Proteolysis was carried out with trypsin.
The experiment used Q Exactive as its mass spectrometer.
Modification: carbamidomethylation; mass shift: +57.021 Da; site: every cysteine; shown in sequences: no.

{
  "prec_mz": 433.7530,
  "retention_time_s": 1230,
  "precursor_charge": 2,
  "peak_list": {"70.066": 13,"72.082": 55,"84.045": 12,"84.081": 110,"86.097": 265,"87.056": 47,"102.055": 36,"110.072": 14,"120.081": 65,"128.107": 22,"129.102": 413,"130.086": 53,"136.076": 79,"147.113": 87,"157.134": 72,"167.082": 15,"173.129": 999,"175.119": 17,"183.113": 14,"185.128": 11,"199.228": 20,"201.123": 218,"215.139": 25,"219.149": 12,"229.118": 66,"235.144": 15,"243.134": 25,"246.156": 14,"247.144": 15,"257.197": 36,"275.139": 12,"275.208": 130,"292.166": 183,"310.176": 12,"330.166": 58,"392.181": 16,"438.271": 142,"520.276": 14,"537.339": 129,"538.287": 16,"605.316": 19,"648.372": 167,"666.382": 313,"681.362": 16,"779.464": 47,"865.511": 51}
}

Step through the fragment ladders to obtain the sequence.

Given a precursor m/z of 433.7530 and a charge of 2+, the neutral mass equals 865.491 Da.

y series, C-terminal residue first, counted from water plus a proton (19.018):
y1 147.113: +128.095 = K
y2 275.208: +128.095 = K
y3 438.271: +163.063 = Y
y4 537.339: +99.068 = V
y5 666.382: +129.043 = E
y6 779.464: +113.082 = L/I
Mass difference, last y ion to MH+: 87.03 = S

b ions, from the N-terminus, starting at a proton (1.007):
b2 201.123: +200.116 = maybe L/I + S, or T + V; order not shown
b3 330.166: +129.043 = E

The peptide SLEVYKK is the match, with a theoretical mass of 865.491 Da. The masses do not tell L from I, so that choice is not read from the ladders.

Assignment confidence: 99%
What each peak is: {"173.129": "a2", "129.102": "y1-H2O", "666.382": "y5", "86.097": "imm. L/I", "201.123": "b2", "292.166": "internal YK", "648.372": "y5-H2O", "438.271": "y3", "275.208": "y2", "537.339": "y4", "84.081": "imm. K-NH3", "147.113": "y1", "136.076": "imm. Y", "229.118": "internal EV", "330.166": "b3", "72.082": "imm. V", "130.086": "y1-NH3", "779.464": "y6", "102.055": "imm. E", "257.197": "y2-H2O", "215.139": "internal LE-CO", "243.134": "internal LE", "392.181": "internal EVY", "520.276": "internal EVYK", "183.113": "b2-H2O", "84.045": "imm. E-H2O"}